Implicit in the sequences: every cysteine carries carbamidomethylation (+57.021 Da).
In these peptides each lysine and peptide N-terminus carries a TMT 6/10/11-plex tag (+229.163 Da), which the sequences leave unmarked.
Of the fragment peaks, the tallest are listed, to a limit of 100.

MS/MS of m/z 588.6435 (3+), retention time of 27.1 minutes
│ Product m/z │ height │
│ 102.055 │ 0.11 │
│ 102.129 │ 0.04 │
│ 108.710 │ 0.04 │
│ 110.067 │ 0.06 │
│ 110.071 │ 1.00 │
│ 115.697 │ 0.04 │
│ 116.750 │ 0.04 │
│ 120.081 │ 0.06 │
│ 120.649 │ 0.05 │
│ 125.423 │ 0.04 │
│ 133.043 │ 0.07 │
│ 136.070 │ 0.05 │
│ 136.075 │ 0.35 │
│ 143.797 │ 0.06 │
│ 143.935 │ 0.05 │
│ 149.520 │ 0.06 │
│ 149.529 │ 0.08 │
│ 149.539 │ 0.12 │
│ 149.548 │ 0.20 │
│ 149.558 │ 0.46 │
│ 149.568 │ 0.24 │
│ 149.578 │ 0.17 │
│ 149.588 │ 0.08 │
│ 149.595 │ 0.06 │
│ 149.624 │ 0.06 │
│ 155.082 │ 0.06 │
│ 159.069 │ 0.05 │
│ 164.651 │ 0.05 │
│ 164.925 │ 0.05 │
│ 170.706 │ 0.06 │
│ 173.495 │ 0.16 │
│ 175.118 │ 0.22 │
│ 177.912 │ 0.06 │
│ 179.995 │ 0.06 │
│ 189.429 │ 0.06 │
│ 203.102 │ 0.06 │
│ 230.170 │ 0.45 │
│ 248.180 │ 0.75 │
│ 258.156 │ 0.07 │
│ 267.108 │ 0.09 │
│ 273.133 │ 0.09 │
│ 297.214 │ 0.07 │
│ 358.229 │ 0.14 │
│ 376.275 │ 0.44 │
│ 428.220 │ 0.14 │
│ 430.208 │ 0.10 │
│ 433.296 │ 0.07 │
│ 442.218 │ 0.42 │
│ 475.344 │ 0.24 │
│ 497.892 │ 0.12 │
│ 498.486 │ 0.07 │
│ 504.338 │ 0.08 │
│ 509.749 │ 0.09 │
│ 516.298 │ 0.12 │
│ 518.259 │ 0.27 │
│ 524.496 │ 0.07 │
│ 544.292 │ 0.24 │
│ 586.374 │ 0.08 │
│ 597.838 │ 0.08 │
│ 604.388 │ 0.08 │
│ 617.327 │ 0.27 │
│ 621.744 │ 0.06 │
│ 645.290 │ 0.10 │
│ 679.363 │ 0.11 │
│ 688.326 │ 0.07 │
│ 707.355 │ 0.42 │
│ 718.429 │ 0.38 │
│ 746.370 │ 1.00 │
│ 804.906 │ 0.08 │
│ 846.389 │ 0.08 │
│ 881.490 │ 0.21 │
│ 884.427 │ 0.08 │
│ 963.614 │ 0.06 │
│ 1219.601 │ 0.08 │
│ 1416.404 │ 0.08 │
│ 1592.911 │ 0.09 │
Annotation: 376.275 y1 | 475.344 y2 | 604.388 y3 | 718.429 y4 | 881.490 y5 | 358.229 b1 | 518.259 b2 | 617.327 b3 | 746.370 b4 | 442.218 b5^2 | 645.290 b8^2 | 586.374 y3-H2O | 267.108 EH internal | 102.055 E immonium | 110.071 H immonium | 133.043 C(cam) immonium | 136.075 Y immonium | 230.170 tag ion
Suggested sequence: QCVEHYNEVK
Assignment confidence: 99%
Chemical formula: C71[13C]8H124N18[15N]2O23S
Share of listed intensity explained: 47%
Cleavages seen: 9 of 9
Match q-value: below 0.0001
Stretches of unproven order: none

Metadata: Taxon: Sus scrofa domesticus. The sample: strain: Large White; material: myocardial tissue. The protein sample was treated with trypsin for digestion. Run on Orbitrap Fusion, fragmented with HCD.